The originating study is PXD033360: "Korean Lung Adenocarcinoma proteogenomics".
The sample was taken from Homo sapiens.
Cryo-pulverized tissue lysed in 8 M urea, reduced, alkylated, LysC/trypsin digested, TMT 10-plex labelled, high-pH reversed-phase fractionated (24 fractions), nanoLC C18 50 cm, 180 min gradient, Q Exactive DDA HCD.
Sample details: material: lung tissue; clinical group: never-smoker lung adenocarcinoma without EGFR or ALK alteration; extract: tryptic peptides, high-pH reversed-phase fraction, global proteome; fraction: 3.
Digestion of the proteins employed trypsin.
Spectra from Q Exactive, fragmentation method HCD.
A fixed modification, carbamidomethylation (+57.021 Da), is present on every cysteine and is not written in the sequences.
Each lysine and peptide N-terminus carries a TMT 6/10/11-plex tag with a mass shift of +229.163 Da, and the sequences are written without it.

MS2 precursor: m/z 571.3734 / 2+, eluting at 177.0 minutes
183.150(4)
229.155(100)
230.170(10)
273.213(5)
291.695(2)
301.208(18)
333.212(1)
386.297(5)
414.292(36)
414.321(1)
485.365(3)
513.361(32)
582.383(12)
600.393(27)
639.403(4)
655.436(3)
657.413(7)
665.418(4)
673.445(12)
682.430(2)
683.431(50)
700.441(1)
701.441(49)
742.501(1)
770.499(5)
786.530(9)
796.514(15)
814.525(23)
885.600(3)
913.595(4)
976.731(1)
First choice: ALVSTLVPL
Confidence in the match: 99%
Close rivals: none close
Formula: C51[13C]4H97N10[15N]O14 | Calculated mass: 1140.7321 Da | Share of listed intensity explained: 92% | Bonds covered: 7 of 8 | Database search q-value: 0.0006 | Protein's organism: Homo sapiens | Precursor neutral mass: 1140.732 Da | Peptide ends: one end was not made by the enzyme | Order taken from the database: P8-L9
Annotated peaks: 229.155 (y2); 230.170 (whole tag); 273.213 (a1); 301.208 (b1); 386.297 (a2); 414.292 (b2); 485.365 (a3); 513.361 (b3); 582.383 (b4-H2O); 600.393 (b4); 673.445 (a5); 683.431 (b5-H2O); 701.441 (b5); 786.530 (a6); 796.514 (b6-H2O); 814.525 (b6); 885.600 (a7); 913.595 (b7)